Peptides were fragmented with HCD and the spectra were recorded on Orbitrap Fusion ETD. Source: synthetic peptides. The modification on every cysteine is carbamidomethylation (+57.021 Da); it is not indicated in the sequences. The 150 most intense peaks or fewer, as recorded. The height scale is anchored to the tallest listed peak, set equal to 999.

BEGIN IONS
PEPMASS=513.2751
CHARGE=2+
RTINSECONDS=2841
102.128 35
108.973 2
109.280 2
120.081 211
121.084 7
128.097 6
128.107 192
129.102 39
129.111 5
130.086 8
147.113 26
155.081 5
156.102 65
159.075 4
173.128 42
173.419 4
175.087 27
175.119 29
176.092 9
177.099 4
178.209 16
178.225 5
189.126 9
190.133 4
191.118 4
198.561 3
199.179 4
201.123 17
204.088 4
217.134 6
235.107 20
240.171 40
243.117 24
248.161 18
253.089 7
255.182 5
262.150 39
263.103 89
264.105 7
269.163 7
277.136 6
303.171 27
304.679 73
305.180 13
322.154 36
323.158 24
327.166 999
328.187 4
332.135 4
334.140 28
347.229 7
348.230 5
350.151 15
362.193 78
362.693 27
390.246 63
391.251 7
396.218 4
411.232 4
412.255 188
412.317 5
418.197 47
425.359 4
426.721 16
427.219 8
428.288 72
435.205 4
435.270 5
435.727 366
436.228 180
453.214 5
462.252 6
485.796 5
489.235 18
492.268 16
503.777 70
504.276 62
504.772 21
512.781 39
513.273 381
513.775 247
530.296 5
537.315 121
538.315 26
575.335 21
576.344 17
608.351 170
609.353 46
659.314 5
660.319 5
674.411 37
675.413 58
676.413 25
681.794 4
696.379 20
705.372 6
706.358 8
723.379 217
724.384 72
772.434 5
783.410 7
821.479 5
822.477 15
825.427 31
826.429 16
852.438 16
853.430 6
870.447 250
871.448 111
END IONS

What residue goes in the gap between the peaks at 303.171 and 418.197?
The separation is 115.026, consistent with aspartate (D) at residue mass 115.027.

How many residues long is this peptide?
8 amino acid residues.

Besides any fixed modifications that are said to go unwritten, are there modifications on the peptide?
Yes: acetylation on the N-terminus.

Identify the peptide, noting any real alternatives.
1. (ac)-IFDAFKSR (high, 85%)

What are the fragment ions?
F immonium	120.081
F immonium M+1	121.084
a1	128.107
a1 M+1	129.111
b1	156.102
y1	175.119
int. FD-CO	235.107
y2	262.150
int. FD	263.103
int. FD M+1	264.105
y4++	269.163
b2	303.171
y5++	304.679
y5++ M+1	305.180
int. FDA	334.140
y6++	362.193
y6++ M+1	362.693
y3	390.246
y3 M+1	391.251
b3	418.197
y7-H2O++	426.721
y7-H2O++ M+1	427.219
y7++	435.727
y7++ M+1	436.228
b4	489.235
prec++	513.273
prec++ M+1	513.775
y4	537.315
y4 M+1	538.315
y5	608.351
y5 M+1	609.353
y6-H2O	705.372
y6-NH3	706.358
y6	723.379
y6 M+1	724.384
y7-H2O	852.438
y7	870.447
y7 M+1	871.448

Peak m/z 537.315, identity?
For m/z 537.315, the assignment is y4: the last 4 residues (FKSR), charge 1+.

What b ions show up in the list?
b1, b2, b3 and b4.

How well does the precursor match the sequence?
Calculated m/z: 513.2744; error: +1.4 ppm.

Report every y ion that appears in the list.
y1, y2, y3, y4, y5, y6 and y7.